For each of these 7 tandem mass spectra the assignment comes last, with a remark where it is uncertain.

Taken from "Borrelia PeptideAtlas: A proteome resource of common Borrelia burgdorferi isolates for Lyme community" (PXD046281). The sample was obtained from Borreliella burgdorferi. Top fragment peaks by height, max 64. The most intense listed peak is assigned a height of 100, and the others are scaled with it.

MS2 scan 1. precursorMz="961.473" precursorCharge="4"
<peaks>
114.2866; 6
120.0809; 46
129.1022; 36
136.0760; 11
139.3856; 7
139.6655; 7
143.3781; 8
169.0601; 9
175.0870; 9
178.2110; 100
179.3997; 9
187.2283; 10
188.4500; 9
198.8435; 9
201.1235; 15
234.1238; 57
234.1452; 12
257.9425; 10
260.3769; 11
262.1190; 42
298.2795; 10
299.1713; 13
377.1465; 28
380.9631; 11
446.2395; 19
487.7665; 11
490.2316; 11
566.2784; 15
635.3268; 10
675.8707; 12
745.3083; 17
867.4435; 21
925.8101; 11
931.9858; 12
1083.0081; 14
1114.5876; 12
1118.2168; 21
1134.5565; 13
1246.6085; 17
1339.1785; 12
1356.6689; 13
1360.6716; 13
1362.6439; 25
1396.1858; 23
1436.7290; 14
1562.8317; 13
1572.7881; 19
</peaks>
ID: unidentified

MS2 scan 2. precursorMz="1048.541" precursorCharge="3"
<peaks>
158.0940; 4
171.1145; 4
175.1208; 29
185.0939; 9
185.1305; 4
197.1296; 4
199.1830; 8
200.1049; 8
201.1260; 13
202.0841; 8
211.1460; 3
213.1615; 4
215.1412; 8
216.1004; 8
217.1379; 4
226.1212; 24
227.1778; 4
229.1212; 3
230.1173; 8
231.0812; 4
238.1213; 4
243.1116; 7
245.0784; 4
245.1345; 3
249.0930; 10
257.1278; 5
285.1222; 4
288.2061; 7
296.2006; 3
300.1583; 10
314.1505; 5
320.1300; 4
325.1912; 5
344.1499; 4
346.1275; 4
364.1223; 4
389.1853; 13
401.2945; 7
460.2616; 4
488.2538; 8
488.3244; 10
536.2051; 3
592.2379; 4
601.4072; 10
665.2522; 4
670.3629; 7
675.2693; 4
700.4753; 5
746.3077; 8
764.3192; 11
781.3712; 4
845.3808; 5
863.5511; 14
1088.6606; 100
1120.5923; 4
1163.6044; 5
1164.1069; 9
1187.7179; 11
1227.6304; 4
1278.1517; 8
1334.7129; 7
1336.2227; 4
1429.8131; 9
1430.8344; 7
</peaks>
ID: no confident match

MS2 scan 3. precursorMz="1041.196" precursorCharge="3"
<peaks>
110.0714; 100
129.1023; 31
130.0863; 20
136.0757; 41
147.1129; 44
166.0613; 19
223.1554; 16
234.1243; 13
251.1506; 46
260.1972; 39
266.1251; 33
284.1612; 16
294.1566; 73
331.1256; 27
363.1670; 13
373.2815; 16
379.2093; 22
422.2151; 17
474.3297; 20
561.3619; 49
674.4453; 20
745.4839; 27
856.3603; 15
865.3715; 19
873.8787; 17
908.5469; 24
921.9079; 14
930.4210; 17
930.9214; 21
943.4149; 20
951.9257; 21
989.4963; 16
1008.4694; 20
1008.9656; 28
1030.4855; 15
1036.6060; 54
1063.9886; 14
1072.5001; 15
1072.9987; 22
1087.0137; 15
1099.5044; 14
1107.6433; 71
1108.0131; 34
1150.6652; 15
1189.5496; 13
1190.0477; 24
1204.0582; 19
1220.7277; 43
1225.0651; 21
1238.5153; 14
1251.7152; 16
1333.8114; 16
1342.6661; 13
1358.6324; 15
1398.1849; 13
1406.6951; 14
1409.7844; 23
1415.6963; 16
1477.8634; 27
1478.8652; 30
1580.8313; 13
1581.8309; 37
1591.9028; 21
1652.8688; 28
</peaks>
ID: (+42.01)-IHQNNGLDTENNHNGSLLAGAYAISTLIK via the M+1 peak
ID confidence: 70%
Runners-up: (+42.01)-IHQNN(+0.98)GLDTENNHNGSLLAGAYAISTLIK (10%)
Interpreted peaks for the first candidate: y1 (147.1129); y2 (260.1972); y3 (373.2815); y4 (474.3297); y5 (561.3619); y6 (674.4453); y7 (745.4839); y8 (908.5469); y10 (1036.6060); y11 (1107.6433); y12 (1220.7277); y13 (1333.8114); y15 (1477.8634); y16 (1591.9028); y1-H2O (129.1023); y1-NH3 (130.0863); internal-AGAY (363.1670); imm. H (110.0714); imm. Y (136.0757); y15 13C (1478.8652)

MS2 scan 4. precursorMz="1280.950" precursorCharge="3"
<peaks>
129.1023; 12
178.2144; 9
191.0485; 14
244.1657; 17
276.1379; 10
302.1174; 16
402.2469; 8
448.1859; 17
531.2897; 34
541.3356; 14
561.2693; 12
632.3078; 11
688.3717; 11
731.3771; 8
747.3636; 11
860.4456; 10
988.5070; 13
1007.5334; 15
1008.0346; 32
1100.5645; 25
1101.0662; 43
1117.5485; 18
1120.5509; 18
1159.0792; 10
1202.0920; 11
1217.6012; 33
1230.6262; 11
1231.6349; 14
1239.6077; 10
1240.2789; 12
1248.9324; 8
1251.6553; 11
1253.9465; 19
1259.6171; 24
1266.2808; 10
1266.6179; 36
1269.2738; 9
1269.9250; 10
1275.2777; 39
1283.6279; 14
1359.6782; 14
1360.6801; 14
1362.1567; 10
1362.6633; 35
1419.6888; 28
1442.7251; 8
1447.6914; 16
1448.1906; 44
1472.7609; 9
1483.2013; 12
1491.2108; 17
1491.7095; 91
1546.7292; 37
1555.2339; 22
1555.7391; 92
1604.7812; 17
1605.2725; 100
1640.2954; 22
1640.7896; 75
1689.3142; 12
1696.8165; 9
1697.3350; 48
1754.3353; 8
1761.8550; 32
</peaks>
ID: (+42.01)-M(+15.99)KELAVQSGNGTYSDADRGSIQ(+0.98)IEIEQLTDEINR via the M+1 peak
ID confidence: 85%
Runners-up: (+42.01)-M(+15.99)KELAVQSGN(+0.98)GTYSDADRGSIQIEIEQLTDEINR via the M+1 peak (10%)
The site of the modification is ambiguous.
Interpreted peaks for the first candidate: y3 (402.2469); y4 (531.2897); y6 (747.3636); y7 (860.4456); y8 (988.5070); y9 (1117.5485); y10 (1230.6262); y11 (1359.6782); y12 (1472.7609); y17^2 (1008.0346); y19^2 (1101.0662); y21^2 (1202.0920); y22^2 (1283.6279); y24^2 (1362.6633); y25^2 (1419.6888); y26^2 (1448.1906); y27^2 (1491.7095); y28^2 (1555.7391); y29^2 (1605.2725); y30^2 (1640.7896); y31^2 (1697.3350); y32^2 (1761.8550); y33^3 (1217.6012); b25^2 (1362.1567); y27-NH3^2 (1483.2013); y28-H2O^2 (1546.7292); y10 13C (1231.6349); y11 13C (1360.6801)

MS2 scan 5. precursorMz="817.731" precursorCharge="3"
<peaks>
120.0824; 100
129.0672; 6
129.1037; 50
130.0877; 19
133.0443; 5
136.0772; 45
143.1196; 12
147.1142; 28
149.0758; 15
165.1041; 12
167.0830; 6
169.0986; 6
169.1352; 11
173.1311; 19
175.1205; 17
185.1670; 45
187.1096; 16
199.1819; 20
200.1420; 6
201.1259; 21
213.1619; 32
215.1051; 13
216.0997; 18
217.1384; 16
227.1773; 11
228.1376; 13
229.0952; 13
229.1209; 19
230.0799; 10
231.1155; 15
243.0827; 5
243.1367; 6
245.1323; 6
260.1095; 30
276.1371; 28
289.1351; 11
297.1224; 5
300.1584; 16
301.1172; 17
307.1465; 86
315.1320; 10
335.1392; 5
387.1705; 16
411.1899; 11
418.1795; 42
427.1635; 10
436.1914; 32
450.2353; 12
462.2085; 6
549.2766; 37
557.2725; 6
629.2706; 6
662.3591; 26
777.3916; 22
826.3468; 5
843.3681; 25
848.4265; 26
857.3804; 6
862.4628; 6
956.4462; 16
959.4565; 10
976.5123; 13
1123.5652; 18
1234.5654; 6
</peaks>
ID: VDGGASQNNLLMQFQADLLEC(+57.02)K
ID confidence: 99%
Interpreted peaks: y1 (147.1142); y2 (307.1465); y3 (436.1914); y4 (549.2766); y5 (662.3591); y6 (777.3916); y7 (848.4265); y9 (1123.5652); b2 (215.1051); b9 (843.3681); b10 (956.4462); y1-H2O (129.1037); y1-NH3 (130.0877); y2-H2O (289.1351); y3-H2O (418.1795); y8-NH3 (959.4565); b9-NH3 (826.3468); a2 (187.1096); internal-GA (129.0672); internal-LL-CO (199.1819); internal-NL-CO (200.1420); internal-DL-CO (201.1259); internal-SQ (216.0997); internal-LM-CO (217.1384); internal-LL (227.1773); internal-NL (228.1376); internal-NN (229.0952); internal-DL (229.1209); internal-DGG (230.0799); internal-LE (243.1367); internal-LM (245.1323); internal-MQ (260.1095); internal-QF (276.1371); internal-ADL (300.1584); internal-DGGA (301.1172); internal-QAD (315.1320); internal-FQAD (462.2085); imm. F (120.0824); imm. C(cam) (133.0443)

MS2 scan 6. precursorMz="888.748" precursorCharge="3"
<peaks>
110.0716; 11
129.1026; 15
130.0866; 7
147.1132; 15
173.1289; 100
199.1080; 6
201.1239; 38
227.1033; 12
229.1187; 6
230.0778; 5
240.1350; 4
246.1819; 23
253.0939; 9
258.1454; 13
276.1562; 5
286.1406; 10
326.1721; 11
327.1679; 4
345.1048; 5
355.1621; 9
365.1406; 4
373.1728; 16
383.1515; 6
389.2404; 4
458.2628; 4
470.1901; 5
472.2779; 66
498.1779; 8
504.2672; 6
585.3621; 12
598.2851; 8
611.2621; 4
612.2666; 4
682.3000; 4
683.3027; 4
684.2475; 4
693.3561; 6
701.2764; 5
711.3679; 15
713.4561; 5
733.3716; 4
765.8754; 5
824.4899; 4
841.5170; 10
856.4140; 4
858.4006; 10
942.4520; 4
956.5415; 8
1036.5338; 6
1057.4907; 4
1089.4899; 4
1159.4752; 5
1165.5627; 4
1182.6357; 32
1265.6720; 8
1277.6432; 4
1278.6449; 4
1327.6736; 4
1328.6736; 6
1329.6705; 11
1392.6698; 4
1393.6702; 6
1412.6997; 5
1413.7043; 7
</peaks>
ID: unknown

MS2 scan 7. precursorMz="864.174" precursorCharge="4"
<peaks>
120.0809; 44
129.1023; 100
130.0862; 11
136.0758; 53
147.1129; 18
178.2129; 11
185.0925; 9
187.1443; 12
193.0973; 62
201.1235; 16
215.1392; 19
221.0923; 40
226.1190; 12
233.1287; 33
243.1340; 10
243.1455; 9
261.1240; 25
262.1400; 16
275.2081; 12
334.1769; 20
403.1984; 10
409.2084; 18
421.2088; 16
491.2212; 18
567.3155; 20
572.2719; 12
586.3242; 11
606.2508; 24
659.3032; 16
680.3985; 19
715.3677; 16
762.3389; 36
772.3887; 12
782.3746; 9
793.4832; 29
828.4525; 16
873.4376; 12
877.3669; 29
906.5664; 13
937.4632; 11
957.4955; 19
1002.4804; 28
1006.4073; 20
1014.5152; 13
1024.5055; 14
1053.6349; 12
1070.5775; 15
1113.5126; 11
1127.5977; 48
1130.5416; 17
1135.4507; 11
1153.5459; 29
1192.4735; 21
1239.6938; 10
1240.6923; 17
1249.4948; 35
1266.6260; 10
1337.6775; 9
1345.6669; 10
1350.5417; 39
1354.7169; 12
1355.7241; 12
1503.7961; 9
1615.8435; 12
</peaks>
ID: no peptide assigned